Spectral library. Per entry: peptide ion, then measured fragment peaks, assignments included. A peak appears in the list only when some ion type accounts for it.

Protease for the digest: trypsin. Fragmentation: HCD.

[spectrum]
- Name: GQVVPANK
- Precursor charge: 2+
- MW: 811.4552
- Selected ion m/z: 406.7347
[129.102,100] y1-H2O
[130.087,32] y1-NH3
[147.113,53] y1
[158.092,9] a2
[169.061,27] b2-NH3
[186.088,55] b2
[261.157,17] y2
[268.129,7] b3-NH3
[283.140,9] internal PAN
[285.158,10] b3
[429.246,68] y4
[528.316,20] y5
[627.389,13] y6
Probability: 99%

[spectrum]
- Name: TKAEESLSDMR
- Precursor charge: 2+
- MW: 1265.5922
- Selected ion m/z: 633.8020
[158.092,2] y1-NH3
[175.119,12] y1
[201.087,3] internal AE
[212.139,10] b2-H2O
[213.122,3] b2-NH3
[230.150,31] b2
[283.176,6] b3-H2O
[289.132,2] y2-NH3
[301.187,11] b3
[306.160,57] y2
[421.187,2] y3
[430.231,4] b4
[508.218,5] y4
[559.270,3] b5
[583.280,10] y10^2
[621.301,5] y5
[624.800,4] prec-H2O^2
[625.301,5] prec-H2O^2 M+1
[708.335,19] y6
[759.395,2] b7
[837.377,23] y7
[943.437,2] b9-H2O
[948.408,4] y8-H2O
[961.450,8] b9
[966.420,31] y8
[1019.443,4] y9-H2O
[1037.457,100] y9
Probability: 99%